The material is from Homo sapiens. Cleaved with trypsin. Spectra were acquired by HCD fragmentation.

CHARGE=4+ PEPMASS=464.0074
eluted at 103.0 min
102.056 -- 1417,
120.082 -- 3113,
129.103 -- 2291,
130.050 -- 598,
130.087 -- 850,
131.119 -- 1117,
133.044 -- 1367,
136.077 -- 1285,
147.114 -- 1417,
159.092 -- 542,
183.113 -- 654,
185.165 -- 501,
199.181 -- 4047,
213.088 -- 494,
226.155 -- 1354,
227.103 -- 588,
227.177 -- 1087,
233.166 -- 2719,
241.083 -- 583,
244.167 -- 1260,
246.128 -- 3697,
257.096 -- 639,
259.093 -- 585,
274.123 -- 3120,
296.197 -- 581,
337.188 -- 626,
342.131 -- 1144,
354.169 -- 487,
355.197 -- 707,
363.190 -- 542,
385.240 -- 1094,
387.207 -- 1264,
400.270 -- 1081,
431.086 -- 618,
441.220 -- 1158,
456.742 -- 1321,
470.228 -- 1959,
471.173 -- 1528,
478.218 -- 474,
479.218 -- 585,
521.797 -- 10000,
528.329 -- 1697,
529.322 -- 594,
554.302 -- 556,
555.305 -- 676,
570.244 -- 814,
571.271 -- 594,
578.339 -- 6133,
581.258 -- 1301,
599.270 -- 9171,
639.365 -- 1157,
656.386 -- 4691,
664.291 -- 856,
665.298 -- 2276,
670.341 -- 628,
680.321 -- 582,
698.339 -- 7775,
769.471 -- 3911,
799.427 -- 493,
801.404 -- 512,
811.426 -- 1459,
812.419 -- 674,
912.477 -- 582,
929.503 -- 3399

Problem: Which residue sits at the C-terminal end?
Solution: K, lysine.

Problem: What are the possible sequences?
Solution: KPEDEVLIC(cam)IQQRPK
P(correct): 99%

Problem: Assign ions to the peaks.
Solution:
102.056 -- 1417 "immonium E",
120.082 -- 3113 "n/a",
129.103 -- 2291 "y1-H2O",
130.050 -- 598 "n/a",
130.087 -- 850 "y1-NH3",
131.119 -- 1117 "n/a",
133.044 -- 1367 "immonium C(cam)",
136.077 -- 1285 "n/a",
147.114 -- 1417 "y1",
159.092 -- 542 "n/a",
183.113 -- 654 "n/a",
185.165 -- 501 "n/a",
199.181 -- 4047 "int(LI-CO)",
213.088 -- 494 "n/a",
226.155 -- 1354 "b2",
227.103 -- 588 "b4-NH3^2",
227.177 -- 1087 "int(LI)",
233.166 -- 2719 "n/a",
241.083 -- 583 "n/a",
244.167 -- 1260 "y2",
246.128 -- 3697 "int(IC(cam)-CO)",
257.096 -- 639 "n/a",
259.093 -- 585 "n/a",
274.123 -- 3120 "int(IC(cam))",
296.197 -- 581 "n/a",
337.188 -- 626 "b3-H2O",
342.131 -- 1144 "int(PED)",
354.169 -- 487 "n/a",
355.197 -- 707 "b3",
363.190 -- 542 "n/a",
385.240 -- 1094 "y6^2",
387.207 -- 1264 "int(LIC(cam))",
400.270 -- 1081 "y3",
431.086 -- 618 "n/a",
441.220 -- 1158 "n/a",
456.742 -- 1321 "y7-NH3^2",
470.228 -- 1959 "b4",
471.173 -- 1528 "int(PEDE)",
478.218 -- 474 "n/a",
479.218 -- 585 "n/a",
521.797 -- 10000 "y8^2",
528.329 -- 1697 "y4",
529.322 -- 594 "n/a",
554.302 -- 556 "n/a",
555.305 -- 676 "n/a",
570.244 -- 814 "int(PEDEV)",
571.271 -- 594 "a5",
578.339 -- 6133 "y9^2",
581.258 -- 1301 "b5-H2O",
599.270 -- 9171 "b5",
639.365 -- 1157 "y5-NH3",
656.386 -- 4691 "y5",
664.291 -- 856 "n/a",
665.298 -- 2276 "n/a",
670.341 -- 628 "a6",
680.321 -- 582 "b6-H2O",
698.339 -- 7775 "b6",
769.471 -- 3911 "y6",
799.427 -- 493 "n/a",
801.404 -- 512 "n/a",
811.426 -- 1459 "b7",
812.419 -- 674 "n/a",
912.477 -- 582 "y7-NH3",
929.503 -- 3399 "y7"